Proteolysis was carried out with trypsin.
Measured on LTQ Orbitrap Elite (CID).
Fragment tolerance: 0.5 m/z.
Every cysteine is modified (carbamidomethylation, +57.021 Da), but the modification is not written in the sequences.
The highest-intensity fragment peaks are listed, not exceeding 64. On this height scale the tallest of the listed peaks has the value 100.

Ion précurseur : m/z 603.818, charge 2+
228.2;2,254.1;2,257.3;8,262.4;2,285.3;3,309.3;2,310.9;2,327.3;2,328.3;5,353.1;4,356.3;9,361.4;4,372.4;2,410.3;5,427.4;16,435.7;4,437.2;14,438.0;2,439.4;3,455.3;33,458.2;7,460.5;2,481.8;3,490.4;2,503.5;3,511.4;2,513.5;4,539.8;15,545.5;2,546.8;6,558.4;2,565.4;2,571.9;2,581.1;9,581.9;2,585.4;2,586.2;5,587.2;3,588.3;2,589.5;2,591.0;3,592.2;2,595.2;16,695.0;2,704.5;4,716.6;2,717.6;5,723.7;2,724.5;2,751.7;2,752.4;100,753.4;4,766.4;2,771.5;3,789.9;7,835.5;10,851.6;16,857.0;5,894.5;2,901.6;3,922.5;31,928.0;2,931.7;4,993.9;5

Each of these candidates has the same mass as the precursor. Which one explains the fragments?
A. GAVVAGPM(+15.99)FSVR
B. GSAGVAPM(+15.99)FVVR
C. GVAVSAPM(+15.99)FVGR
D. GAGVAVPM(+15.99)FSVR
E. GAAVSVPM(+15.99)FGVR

Candidate D: GAGVAVPM(+15.99)FSVR.

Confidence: 99%
Explained peaks:
* 752.4 = y6
* 455.3 = b6
* 922.5 = y8
* 427.4 = a6
* 851.6 = y7
* 595.2 = precursor-H2O++
* 539.8 = y10++
* 356.3 = b5
* 328.3 = a5
* 753.4 = y6 iso1
* 361.4 = y3
* 285.3 = b4